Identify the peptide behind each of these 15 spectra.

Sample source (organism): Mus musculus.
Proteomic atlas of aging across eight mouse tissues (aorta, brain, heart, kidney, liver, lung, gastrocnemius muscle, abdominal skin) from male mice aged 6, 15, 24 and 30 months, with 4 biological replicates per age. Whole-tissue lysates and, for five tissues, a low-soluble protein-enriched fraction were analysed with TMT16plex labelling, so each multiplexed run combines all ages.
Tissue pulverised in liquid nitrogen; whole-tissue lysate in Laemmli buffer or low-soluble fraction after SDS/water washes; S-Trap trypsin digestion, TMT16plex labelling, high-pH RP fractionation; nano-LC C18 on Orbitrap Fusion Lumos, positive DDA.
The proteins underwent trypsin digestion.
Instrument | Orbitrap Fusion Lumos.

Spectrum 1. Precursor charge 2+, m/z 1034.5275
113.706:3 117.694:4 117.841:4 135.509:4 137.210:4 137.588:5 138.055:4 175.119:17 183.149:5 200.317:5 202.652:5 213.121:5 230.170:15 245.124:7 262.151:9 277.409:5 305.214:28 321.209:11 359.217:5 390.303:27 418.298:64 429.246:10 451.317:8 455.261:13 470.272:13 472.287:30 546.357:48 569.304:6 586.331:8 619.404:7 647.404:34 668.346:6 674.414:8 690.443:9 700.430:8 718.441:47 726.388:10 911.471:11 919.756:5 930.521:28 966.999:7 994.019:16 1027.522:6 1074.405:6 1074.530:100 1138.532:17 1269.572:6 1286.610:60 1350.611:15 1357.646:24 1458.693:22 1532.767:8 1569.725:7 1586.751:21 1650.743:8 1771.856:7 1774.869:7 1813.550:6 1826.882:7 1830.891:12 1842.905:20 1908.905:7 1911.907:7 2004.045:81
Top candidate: (tmtpro)-LQTAPDYGQGM(ox)NPISR
Probability correct: 99%
Annotation: 175.12 y(1) | 245.12 y(2)-NH3 | 262.15 y(2) | 305.21 tag ion | 390.30 a(1) | 418.30 b(1) | 455.26 y(4)-NH3 | 472.29 y(4) | 546.36 b(2) | 569.30 y(5)-NH3 | 586.33 y(5) | 619.40 a(3) | 647.40 b(3) | 690.44 a(4) | 700.43 b(4)-H2O | 718.44 b(4) | 726.39 y(7)-CH4SO | 911.47 y(9)-CH4SO | 930.52 b(6) | 1074.53 y(10)-CH4SO | 1138.53 y(10) | 1286.61 y(12)-CH4SO | 1350.61 y(12) | 1357.65 y(13)-CH4SO | 1458.69 y(14)-CH4SO | 1532.77 b(12)-CH4SO | 1586.75 y(15)-CH4SO | 1650.74 y(15)

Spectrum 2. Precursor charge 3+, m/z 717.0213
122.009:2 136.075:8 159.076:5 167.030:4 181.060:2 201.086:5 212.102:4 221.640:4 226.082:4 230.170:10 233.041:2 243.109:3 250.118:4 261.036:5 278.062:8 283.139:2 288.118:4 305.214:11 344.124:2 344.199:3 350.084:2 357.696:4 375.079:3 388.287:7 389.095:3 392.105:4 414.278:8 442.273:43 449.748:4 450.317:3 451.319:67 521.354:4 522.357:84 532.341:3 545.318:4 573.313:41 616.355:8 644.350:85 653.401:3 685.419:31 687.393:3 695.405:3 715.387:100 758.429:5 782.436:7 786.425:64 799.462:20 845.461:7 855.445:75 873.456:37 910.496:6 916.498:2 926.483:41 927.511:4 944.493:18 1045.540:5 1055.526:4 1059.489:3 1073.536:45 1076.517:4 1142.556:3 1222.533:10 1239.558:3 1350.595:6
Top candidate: [+304.2071]-HMAAASAEC[+45.9877]QNYAK[+304.2071]
Probability correct: 90%
Annotation: 136.08 imm(Y) | 159.08 internal AS | 201.09 internal AE | 221.64 b(1) 2+ | 243.11 internal QN | 278.06 internal C[+45.9877]Q | 288.12 internal SAE | 305.21 tag ion | 350.08 internal AEC[+45.9877] | 392.11 internal C[+45.9877]QN | 414.28 a(1) | 442.27 b(1) | 451.32 y(1) | 522.36 y(2) | 545.32 a(2) | 573.31 b(2) | 616.36 a(3) | 644.35 b(3) | 685.42 y(3) | 687.39 a(4) | 715.39 b(4) | 758.43 a(5) | 782.44 y(4)-NH3 | 786.43 b(5) | 799.46 y(4) | 845.46 a(6) | 855.45 b(6)-H2O | 873.46 b(6) | 910.50 y(5)-NH3 | 916.50 a(7) | 926.48 b(7)-H2O | 944.49 b(7) | 1045.54 a(8) | 1055.53 b(8)-H2O | 1059.49 y(6)-NH3 | 1073.54 b(8) | 1076.52 y(6) | 1222.53 b(9) | 1350.60 b(10)

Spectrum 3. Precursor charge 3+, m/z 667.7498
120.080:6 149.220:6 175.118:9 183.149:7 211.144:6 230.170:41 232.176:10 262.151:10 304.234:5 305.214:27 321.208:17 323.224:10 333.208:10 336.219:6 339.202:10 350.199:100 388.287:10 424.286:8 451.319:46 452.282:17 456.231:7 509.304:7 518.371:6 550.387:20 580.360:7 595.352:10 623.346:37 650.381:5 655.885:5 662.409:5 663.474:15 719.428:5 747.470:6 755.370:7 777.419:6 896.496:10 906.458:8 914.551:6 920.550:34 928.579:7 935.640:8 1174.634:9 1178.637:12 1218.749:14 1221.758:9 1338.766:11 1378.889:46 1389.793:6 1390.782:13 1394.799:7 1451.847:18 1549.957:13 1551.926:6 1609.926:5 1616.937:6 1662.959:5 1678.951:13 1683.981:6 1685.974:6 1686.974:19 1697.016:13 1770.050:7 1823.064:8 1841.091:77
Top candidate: (tmtpro)-FGNPGEK(tmtpro)LVK(tmtpro)
Probability correct: 99%
Annotation: 120.08 imm(F) | 305.21 tag ion | 424.29 a(1) | 451.32 y(1) | 452.28 b(1) | 509.30 b(2) | 550.39 y(2) | 595.35 a(3) | 623.35 b(3) | 663.47 y(3) | 777.42 b(5) | 906.46 b(6) | 928.58 internal PGEK(tmtpro)LV | 1338.77 b(7) | 1378.89 y(7) | 1451.85 b(8) | 1549.96 y(9)

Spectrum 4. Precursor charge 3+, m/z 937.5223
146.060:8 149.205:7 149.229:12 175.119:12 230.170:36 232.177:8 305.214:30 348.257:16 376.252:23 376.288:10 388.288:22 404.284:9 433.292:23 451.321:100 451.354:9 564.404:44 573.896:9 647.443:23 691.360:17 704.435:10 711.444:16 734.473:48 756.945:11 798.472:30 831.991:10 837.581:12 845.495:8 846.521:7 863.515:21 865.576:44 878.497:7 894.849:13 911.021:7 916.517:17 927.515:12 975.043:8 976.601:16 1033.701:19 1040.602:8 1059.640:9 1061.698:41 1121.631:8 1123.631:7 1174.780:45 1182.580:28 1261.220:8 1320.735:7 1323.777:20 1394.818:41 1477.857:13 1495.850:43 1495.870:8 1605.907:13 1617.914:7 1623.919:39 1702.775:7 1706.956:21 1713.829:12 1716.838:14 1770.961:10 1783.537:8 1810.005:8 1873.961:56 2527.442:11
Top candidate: [+304.2071]-AGK[+304.2071]PVIC[+45.9877]ATQM[+15.9949]LESM[+15.9949]IK[+304.2071]
Probability correct: 90%
Annotation: 305.21 tag ion | 348.26 a(1) | 376.25 b(1) | 433.29 b(3) 2+ | 451.32 y(1) | 564.40 y(2) | 647.44 y(3)-CH4SO | 711.44 y(3) | 734.47 y(4)-CH4SO | 798.47 y(4) | 837.58 a(3) | 863.52 y(5)-CH4SO | 865.58 b(3) | 927.52 y(5) | 976.60 y(6)-CH4SO | 1033.70 a(5) | 1040.60 y(6) | 1061.70 b(5) | 1123.63 y(7)-CH4SO | 1174.78 b(6) | 1323.78 b(7) | 1394.82 b(8) | 1477.86 b(9)-H2O | 1495.87 b(9) | 1605.91 b(10)-H2O | 1623.92 b(10) | 1706.96 b(11)-CH4SO | 1770.96 b(11)

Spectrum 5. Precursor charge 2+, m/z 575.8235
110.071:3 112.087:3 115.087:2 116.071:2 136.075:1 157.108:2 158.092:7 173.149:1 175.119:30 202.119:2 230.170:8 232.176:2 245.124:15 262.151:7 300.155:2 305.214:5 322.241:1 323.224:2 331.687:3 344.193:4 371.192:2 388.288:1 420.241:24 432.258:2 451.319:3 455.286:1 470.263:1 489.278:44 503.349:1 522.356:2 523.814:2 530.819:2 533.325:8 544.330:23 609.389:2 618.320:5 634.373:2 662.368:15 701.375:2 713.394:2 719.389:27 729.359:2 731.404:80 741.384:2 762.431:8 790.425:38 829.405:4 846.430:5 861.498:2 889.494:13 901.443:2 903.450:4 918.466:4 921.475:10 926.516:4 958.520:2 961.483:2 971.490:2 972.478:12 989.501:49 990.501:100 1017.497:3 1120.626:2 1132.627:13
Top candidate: (tmtpro)-DLEGAVSR
Probability correct: 99%
Annotation: 112.09 imm(R-NH3) | 157.11 y(1)-H2O | 158.09 y(1)-NH3 | 175.12 y(1) | 245.12 y(2)-NH3 | 262.15 y(2) | 300.16 internal LEG | 305.21 tag ion | 344.19 y(3)-NH3 | 371.19 internal LEGA | 420.24 b(1) | 432.26 y(4) | 489.28 y(5) | 533.33 b(2) | 618.32 y(6) | 634.37 a(3) | 662.37 b(3) | 701.38 b(4)-H2O | 713.39 y(7)-H2O | 719.39 b(4) | 731.40 y(7) | 762.43 a(5) | 790.43 b(5) | 861.50 a(6) | 889.49 b(6) | 958.52 b(7)-H2O

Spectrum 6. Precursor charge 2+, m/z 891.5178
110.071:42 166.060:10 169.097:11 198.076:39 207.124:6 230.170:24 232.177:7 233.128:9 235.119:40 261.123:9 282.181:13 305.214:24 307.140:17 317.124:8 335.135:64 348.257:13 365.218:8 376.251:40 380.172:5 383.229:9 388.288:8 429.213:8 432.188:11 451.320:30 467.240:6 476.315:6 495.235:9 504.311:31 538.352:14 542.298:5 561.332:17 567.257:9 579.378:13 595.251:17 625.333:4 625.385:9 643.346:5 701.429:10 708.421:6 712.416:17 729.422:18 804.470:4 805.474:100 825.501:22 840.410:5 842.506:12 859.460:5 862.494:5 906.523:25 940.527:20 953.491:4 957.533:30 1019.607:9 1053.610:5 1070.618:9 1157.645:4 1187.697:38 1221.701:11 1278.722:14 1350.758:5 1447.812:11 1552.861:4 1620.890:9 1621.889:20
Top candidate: (tmtpro)-AQGPAIDLSSSK(tmtpro)
Probability correct: 99%
Annotation: 282.18 internal PAI | 305.21 tag ion | 348.26 a(1) | 376.25 b(1) | 451.32 y(1) | 476.32 a(2) | 504.31 b(2) | 538.35 y(2) | 561.33 b(3) | 625.39 y(3) | 701.43 a(5) | 712.42 y(4) | 729.42 b(5) | 825.50 y(5) | 842.51 b(6) | 940.53 y(6) | 957.53 b(7) | 1053.61 y(7) | 1070.62 b(8) | 1157.65 b(9) | 1221.70 y(9) | 1278.72 y(10)

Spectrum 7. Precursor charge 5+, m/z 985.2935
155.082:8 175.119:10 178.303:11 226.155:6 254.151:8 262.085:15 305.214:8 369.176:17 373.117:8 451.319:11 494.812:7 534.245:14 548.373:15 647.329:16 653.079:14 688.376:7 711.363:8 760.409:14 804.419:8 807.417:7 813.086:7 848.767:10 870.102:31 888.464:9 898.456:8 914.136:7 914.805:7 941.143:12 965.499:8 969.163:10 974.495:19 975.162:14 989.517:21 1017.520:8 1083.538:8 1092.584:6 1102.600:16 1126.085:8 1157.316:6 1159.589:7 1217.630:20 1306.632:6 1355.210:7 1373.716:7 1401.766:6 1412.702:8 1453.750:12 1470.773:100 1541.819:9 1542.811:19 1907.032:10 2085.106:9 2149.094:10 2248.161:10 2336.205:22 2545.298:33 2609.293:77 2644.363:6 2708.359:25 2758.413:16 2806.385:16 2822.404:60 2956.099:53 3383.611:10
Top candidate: (tmtpro)-K(tmtpro)NHEEEM(ox)RDLQNVSTGDVNVEM(ox)NAAPGVDLTQLLNNMR
Probability correct: 90%
Annotation: 175.12 y(1) | 254.15 internal PGV | 305.21 tag ion | 369.18 internal PGVD | 494.81 b(3) 2+ | 534.25 y(4) | 647.33 y(5) | 688.38 b(6) 2+ | 760.41 y(6) | 870.10 b(17) 3+ | 888.46 y(7) | 941.14 b(19) 3+ | 989.52 y(8) | 1102.60 y(9) | 1159.59 b(14)-NH3 2+ | 1217.63 y(10) | 1373.72 y(12) | 1453.75 y(13)-NH3 | 1470.77 y(13) | 1541.82 y(14) | 2085.11 b(12)-CH4SO | 2149.09 b(12) | 2248.16 b(13) | 3383.61 y(31)-NH3

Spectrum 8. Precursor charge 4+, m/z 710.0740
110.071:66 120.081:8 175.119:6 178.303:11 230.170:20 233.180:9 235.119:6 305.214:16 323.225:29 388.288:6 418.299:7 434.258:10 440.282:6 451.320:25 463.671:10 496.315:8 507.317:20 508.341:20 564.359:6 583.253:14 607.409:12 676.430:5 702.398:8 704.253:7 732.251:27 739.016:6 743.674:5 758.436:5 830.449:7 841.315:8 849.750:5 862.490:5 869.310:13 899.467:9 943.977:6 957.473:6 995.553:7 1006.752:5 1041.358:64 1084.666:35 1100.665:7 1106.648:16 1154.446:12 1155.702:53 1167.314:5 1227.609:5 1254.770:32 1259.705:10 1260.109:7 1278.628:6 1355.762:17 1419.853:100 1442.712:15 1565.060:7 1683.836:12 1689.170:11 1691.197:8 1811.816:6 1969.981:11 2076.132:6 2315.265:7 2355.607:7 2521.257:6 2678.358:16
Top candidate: [+304.2071]-EC[+45.9877]C[+45.9877]HGDLLEC[+45.9877]ADDRAELAK[+304.2071]
Probability correct: 90%
Annotation: 110.07 imm(H) | 305.21 tag ion | 434.26 b(1) | 451.32 y(1) | 463.67 b(5) 2+ | 496.32 y(6) 2+ | 583.25 b(2) | 704.25 a(3) | 732.25 b(3) | 841.32 a(4) | 869.31 b(4) | 1041.36 b(6) | 1106.65 y(7) | 1154.45 b(7) | 1683.84 y(12)

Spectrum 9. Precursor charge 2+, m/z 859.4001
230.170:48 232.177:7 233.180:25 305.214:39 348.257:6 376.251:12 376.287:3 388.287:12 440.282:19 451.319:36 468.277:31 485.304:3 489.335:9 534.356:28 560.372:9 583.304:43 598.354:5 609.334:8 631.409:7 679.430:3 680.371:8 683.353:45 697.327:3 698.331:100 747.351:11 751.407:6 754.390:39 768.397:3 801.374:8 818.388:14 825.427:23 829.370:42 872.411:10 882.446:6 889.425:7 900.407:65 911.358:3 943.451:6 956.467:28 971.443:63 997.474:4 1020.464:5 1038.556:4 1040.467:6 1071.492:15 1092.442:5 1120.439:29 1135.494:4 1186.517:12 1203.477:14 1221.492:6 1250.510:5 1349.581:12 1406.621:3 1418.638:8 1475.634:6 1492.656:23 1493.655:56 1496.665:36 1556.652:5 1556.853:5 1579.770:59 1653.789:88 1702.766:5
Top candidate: [+304.2071]-YDDMAAC[+45.9877]M[+15.9949]K[+304.2071]
Probability correct: 90%
Annotation: 305.21 tag ion | 440.28 a(1) | 451.32 y(1) | 468.28 b(1) | 534.36 y(2)-CH4SO | 583.30 b(2) | 598.35 y(2) | 683.35 y(3)-CH4SO | 698.33 b(3) | 747.35 y(3) | 754.39 y(4)-CH4SO | 801.37 a(4) | 818.39 y(4) | 825.43 y(5)-CH4SO | 829.37 b(4) | 872.41 a(5) | 889.43 y(5) | 900.41 b(5) | 943.45 a(6) | 956.47 y(6)-CH4SO | 971.44 b(6) | 1020.46 y(6) | 1071.49 y(7)-CH4SO | 1092.44 a(7) | 1120.44 b(7) | 1135.49 y(7) | 1186.52 y(8)-CH4SO | 1203.48 b(8)-CH4SO | 1250.51 y(8)

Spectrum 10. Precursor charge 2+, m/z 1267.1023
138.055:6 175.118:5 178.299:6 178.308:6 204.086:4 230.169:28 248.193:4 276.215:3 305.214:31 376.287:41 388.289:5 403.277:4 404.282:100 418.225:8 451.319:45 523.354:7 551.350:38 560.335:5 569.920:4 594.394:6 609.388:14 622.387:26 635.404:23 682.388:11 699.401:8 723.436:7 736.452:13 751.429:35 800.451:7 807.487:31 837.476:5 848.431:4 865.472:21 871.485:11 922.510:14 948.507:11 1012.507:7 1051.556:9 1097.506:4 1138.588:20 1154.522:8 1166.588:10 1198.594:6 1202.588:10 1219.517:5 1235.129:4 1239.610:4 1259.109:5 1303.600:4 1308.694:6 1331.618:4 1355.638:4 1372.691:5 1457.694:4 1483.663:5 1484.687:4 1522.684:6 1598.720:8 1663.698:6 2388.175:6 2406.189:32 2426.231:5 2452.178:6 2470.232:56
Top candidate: [+304.2071]-VFAENM[+15.9949]C[+45.9877]GLSEDATM[+15.9949]TK[+304.2071]
Probability correct: 90%
Annotation: 305.21 tag ion | 376.29 a(1) | 404.28 b(1) | 451.32 y(1) | 523.35 a(2) | 551.35 b(2) | 594.39 a(3) | 622.39 b(3) | 635.40 y(3)-CH4SO | 699.40 y(3) | 723.44 a(4) | 736.45 y(4)-CH4SO | 751.43 b(4) | 800.45 y(4) | 807.49 y(5)-CH4SO | 837.48 a(5) | 865.47 b(5) | 871.49 y(5) | 922.51 y(6)-CH4SO | 948.51 b(6)-CH4SO | 1012.51 b(6) | 1051.56 y(7)-CH4SO | 1097.51 b(7)-CH4SO | 1138.59 y(8)-CH4SO | 1154.52 b(8)-CH4SO | 1202.59 y(8) | 1308.69 y(10)-CH4SO | 1331.62 b(9) | 1372.69 y(10) | 1457.69 y(11)-CH4SO | 1598.72 b(12)-CH4SO

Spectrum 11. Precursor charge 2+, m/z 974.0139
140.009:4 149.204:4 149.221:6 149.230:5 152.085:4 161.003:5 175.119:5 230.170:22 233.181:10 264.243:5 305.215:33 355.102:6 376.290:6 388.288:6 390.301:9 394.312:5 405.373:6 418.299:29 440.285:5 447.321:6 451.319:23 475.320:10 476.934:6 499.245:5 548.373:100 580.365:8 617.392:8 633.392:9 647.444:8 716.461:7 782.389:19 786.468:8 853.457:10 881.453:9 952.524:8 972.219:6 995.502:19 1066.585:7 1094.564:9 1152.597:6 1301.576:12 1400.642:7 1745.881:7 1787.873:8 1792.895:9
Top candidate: [+304.2071]-LGGTC[+45.9877]VNVGC[+45.9877]VPK[+304.2071]
Probability correct: 90%
Annotation: 305.22 tag ion | 390.30 a(1) | 418.30 b(1) | 447.32 a(2) | 451.32 y(1) | 475.32 b(2) | 548.37 y(2) | 633.39 b(4) | 647.44 y(3) | 782.39 b(5) | 853.46 y(5) | 881.45 b(6) | 952.52 y(6) | 995.50 b(7) | 1066.59 y(7) | 1094.56 b(8)

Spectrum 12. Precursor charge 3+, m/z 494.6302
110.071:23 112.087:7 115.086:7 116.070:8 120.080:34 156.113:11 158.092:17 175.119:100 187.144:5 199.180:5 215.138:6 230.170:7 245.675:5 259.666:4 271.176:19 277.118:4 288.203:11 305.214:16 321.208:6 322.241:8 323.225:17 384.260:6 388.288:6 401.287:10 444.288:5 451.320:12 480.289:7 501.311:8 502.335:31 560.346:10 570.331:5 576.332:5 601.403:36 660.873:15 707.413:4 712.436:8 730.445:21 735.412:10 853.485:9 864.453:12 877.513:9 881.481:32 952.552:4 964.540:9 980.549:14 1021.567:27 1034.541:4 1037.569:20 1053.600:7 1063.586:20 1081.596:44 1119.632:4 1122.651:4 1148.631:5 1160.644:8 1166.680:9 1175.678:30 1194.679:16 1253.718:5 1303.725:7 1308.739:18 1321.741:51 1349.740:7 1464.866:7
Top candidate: (tmtpro)-RGSFEVTLLR
Probability correct: 99%
Annotation: 112.09 imm(R-NH3) | 120.08 imm(F) | 158.09 y(1)-NH3 | 175.12 y(1) | 187.14 internal TL-CO | 215.14 internal TL | 271.18 y(2)-NH3 | 277.12 internal FE | 288.20 y(2) | 305.21 tag ion | 384.26 y(3)-NH3 | 401.29 y(3) | 501.31 b(2)-NH3 | 502.34 y(4) | 601.40 y(5) | 712.44 y(6)-H2O | 730.45 y(6) | 735.41 b(4)-NH3 | 853.49 a(5) | 864.45 b(5)-NH3 | 877.51 y(7) | 881.48 b(5) | 952.55 a(6) | 964.54 y(8) | 980.55 b(6) | 1021.57 y(9) | 1053.60 a(7) | 1063.59 b(7)-H2O | 1081.60 b(7) | 1166.68 a(8) | 1194.68 b(8)

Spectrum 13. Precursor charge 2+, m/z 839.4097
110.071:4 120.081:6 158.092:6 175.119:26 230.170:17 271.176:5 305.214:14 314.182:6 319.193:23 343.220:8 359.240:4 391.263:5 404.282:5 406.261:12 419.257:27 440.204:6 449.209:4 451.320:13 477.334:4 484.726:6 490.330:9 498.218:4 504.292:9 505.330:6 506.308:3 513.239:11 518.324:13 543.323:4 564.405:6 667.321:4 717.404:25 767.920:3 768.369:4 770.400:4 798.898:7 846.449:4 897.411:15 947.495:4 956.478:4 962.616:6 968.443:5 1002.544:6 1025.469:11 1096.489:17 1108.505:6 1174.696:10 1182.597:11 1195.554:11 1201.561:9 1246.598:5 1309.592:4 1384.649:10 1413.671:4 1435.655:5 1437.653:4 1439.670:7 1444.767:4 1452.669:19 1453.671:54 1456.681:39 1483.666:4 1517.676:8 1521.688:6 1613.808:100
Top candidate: [+304.2071]-NVC[+45.9877]TEAGM[+15.9949]FAIR
Probability correct: 90%
Annotation: 120.08 imm(F) | 158.09 y(1)-NH3 | 175.12 y(1) | 271.18 y(2)-NH3 | 305.21 tag ion | 359.24 y(3) | 391.26 a(1) | 419.26 b(1) | 490.33 a(2) | 506.31 y(4) | 518.32 b(2) | 667.32 b(3) | 717.40 y(7)-CH4SO | 768.37 b(4) | 846.45 y(8)-CH4SO | 897.41 b(5) | 947.50 y(9)-CH4SO | 968.44 b(6) | 1025.47 b(7) | 1096.49 y(10)-CH4SO | 1108.51 b(8)-CH4SO | 1195.55 y(11)-CH4SO

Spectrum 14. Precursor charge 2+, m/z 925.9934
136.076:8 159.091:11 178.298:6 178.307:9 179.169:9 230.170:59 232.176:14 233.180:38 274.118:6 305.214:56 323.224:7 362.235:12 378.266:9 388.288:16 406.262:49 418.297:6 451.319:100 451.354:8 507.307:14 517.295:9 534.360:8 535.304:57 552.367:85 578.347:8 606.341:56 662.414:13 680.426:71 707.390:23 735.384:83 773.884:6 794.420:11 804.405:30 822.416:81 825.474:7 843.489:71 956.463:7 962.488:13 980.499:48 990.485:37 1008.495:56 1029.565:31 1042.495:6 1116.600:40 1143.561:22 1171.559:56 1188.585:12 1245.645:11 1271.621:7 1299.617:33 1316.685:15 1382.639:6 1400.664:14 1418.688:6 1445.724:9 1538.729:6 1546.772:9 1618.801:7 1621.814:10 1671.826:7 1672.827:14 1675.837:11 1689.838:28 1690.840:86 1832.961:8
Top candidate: (tmtpro)-TEAESWYQTK(tmtpro)
Probability correct: 99%
Annotation: 136.08 imm(Y) | 159.09 imm(W) | 274.12 internal SW | 305.21 tag ion | 378.27 a(1) | 406.26 b(1) | 451.32 y(1) | 507.31 a(2) | 517.30 b(2)-H2O | 534.36 y(2)-H2O | 535.30 b(2) | 552.37 y(2) | 578.35 a(3) | 606.34 b(3) | 662.41 y(3)-H2O | 680.43 y(3) | 707.39 a(4) | 735.38 b(4) | 794.42 a(5) | 804.41 b(5)-H2O | 822.42 b(5) | 825.47 y(4)-H2O | 843.49 y(4) | 980.50 a(6) | 990.49 b(6)-H2O | 1008.50 b(6) | 1029.57 y(5) | 1116.60 y(6) | 1143.56 a(7) | 1171.56 b(7) | 1245.65 y(7) | 1271.62 a(8) | 1299.62 b(8) | 1316.69 y(8) | 1400.66 b(9) | 1445.72 y(9)

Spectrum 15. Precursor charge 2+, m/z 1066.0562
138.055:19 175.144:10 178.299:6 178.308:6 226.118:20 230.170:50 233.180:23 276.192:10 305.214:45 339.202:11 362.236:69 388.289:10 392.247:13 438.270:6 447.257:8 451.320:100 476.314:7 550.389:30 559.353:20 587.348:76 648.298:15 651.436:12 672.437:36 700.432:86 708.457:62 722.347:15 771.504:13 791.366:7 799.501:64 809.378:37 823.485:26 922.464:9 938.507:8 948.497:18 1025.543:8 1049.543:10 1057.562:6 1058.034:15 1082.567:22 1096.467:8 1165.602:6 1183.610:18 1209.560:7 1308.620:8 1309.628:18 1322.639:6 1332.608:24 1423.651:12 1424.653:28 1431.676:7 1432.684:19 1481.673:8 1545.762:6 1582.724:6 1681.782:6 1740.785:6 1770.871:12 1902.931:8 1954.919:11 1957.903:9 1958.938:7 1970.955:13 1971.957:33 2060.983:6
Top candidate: [+304.2071]-GPQLVC[+45.9877]TGSDDGTVK[+304.2071]
Probability correct: 90%
Annotation: 226.12 internal PQ | 305.21 tag ion | 339.20 internal PQL | 362.24 b(1) | 438.27 internal PQLV | 451.32 y(1) | 550.39 y(2) | 559.35 a(3) | 587.35 b(3) | 651.44 y(3) | 672.44 a(4) | 700.43 b(4) | 708.46 y(4) | 771.50 a(5) | 799.50 b(5) | 823.49 y(5) | 938.51 y(6) | 948.50 b(6) | 1025.54 y(7) | 1049.54 b(7) | 1082.57 y(8) | 1165.60 y(9)-H2O | 1183.61 y(9) | 1308.62 b(10) | 1332.61 y(10) | 1423.65 b(11) | 1431.68 y(11)